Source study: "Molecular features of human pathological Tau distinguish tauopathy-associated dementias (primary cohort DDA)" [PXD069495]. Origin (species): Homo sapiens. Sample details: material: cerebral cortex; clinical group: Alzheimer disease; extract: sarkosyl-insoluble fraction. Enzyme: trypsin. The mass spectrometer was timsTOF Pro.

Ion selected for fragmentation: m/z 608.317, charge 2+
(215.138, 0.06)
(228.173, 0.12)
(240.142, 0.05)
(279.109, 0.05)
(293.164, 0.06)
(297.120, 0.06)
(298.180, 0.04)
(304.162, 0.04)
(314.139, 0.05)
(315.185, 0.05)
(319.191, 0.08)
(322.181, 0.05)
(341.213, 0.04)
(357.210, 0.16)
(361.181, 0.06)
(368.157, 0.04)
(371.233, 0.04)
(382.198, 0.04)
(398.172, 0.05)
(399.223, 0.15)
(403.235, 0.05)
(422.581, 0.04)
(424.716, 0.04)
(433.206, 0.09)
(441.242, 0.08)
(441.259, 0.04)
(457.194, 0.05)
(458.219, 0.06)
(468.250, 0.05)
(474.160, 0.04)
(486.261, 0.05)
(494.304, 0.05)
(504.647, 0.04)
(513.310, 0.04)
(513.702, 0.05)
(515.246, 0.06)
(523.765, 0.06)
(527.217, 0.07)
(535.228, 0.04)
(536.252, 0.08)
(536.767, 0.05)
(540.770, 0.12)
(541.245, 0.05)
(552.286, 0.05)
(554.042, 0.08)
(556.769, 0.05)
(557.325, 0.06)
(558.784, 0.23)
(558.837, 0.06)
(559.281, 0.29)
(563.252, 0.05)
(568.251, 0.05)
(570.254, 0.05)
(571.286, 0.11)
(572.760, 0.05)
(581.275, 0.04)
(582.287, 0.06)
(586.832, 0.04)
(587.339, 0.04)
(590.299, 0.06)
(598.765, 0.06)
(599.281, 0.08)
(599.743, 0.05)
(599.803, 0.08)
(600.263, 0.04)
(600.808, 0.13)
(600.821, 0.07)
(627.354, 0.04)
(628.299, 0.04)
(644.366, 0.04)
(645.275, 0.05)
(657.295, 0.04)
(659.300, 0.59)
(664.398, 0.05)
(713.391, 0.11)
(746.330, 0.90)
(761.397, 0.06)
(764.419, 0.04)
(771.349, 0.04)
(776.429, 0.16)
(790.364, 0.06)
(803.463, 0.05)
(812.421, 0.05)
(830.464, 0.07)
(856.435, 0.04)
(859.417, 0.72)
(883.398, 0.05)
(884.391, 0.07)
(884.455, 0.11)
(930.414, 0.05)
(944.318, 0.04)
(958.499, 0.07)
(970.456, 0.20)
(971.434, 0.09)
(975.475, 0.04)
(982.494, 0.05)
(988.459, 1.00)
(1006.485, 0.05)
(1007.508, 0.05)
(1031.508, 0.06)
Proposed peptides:
- VKELSPEEER	almost certain
Calculated mass: 1214.6143 Da
Bonds covered: 7 of 9
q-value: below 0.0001
Precursor neutral mass: 1214.619 Da
Order not fixed by the main ion series: P6-E7, E9-R10
Identified fragments: 228.173 b2 | 304.162 y2 | 357.210 b3 | 433.206 y3 | 557.325 b5 | 558.784 y9²⁺ | 559.281 y9²⁺ isotope | 599.803 precursor-NH3²⁺ | 659.300 y5 | 746.330 y6 | 859.417 y7 | 970.456 y8-H2O | 971.434 y8-NH3 | 988.459 y8